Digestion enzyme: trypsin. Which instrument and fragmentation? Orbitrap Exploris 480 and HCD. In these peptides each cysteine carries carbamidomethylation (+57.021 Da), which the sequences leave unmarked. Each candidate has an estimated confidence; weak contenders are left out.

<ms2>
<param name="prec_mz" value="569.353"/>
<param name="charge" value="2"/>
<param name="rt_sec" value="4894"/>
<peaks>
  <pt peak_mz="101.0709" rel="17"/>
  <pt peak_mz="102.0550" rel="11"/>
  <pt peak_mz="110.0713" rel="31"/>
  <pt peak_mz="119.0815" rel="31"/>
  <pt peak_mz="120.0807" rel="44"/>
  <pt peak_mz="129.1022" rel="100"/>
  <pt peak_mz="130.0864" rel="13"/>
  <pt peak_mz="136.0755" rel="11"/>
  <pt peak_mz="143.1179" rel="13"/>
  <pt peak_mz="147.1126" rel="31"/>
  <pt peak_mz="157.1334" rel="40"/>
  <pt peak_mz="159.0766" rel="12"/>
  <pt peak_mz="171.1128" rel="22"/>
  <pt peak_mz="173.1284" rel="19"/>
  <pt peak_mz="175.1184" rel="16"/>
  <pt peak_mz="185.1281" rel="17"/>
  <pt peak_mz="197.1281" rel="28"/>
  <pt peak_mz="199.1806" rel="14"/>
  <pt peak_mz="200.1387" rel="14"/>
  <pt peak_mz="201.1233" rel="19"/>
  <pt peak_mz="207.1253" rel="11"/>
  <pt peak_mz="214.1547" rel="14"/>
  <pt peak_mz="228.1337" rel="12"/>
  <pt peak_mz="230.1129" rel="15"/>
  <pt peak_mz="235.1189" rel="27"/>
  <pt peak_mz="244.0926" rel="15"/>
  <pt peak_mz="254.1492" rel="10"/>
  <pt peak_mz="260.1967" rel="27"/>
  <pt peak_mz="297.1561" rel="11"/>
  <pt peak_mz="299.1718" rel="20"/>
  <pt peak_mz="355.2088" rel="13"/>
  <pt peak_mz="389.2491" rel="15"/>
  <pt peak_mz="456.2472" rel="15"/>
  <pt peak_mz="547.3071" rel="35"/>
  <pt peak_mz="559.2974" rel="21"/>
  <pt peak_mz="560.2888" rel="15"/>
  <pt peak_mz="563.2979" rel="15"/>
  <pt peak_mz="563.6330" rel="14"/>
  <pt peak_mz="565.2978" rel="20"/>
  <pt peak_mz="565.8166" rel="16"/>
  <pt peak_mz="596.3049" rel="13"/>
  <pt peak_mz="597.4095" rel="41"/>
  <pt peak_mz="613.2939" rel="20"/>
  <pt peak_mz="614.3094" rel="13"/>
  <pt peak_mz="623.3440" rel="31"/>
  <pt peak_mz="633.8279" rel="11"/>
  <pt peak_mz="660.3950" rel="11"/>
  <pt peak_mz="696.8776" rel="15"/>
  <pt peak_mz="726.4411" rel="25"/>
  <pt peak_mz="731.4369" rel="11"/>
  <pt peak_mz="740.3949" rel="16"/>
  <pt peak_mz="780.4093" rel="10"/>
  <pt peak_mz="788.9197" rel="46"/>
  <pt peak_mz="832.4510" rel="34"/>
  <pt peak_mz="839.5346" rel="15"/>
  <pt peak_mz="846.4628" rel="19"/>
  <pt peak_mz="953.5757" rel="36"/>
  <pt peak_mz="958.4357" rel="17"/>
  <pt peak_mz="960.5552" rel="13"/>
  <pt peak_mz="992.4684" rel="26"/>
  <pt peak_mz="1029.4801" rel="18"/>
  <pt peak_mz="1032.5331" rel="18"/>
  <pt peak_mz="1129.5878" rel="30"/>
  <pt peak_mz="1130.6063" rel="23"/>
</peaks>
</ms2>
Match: AINIEPILVR, 99%
Modified residues: none
Formula: C52H92N14O14
Intensity explained: 16%
Backbone bonds with an ion: 5 of 9
Measured neutral mass: 1136.691 Da
Assigned peaks: 102.0550 is immonium E, 157.1334 is a2, 175.1184 is y1, 185.1281 is b2, 299.1718 is b3, 597.4095 is y5, 726.4411 is y6, 839.5346 is y7, 953.5757 is y8
Probable second peptide in the scan: QLTPHPWDALSAELK, charge 3, m/z 569.30; its peaks: 147.1126 is y1, 260.1967 is y2, 547.3071 is y5, 660.3950 is y6, 1032.5331 is y9, 1129.5878 is y10